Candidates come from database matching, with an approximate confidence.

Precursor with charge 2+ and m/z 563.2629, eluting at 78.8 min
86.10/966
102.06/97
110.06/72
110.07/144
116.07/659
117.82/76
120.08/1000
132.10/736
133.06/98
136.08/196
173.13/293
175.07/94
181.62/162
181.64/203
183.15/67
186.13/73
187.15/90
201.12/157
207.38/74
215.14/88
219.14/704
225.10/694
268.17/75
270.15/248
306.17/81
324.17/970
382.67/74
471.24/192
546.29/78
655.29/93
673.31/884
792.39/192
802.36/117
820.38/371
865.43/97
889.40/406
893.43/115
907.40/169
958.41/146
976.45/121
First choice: SHVFSDFSSL
Probability correct: 99%
Modified residues: none
Elemental formula: C51H72N12O17
Monoisotopic mass: 1124.5138 Da
Intensity explained: 70%
Bond coverage: 7 of 9
Peak annotations: 120.08 [imm. F]; 324.17 [b3]; 86.10 [imm. L/I]; 673.31 [b6]; 132.10 [y1]; 219.14 [y2]; 225.10 [b2]; 889.40 [b8-H2O]; 820.38 [b7]; 471.24 [b4]; 907.40 [b8]; 201.12 [y2-H2O]; 110.07 [imm. H]; 802.36 [y7]; 175.07 [int. SS]; 655.29 [y6]; 306.17 [y3]

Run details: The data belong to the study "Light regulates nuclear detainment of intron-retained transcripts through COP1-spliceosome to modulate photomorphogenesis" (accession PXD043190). Taxon: Arabidopsis thaliana. The sample: genotype: DCS2 overexpression (YFP tag); treatment: immunoprecipitation bait DCS2 (YFP tag). Digestion protease: trypsin. The fragmentation method was HCD, and the measurements were made on Orbitrap Fusion.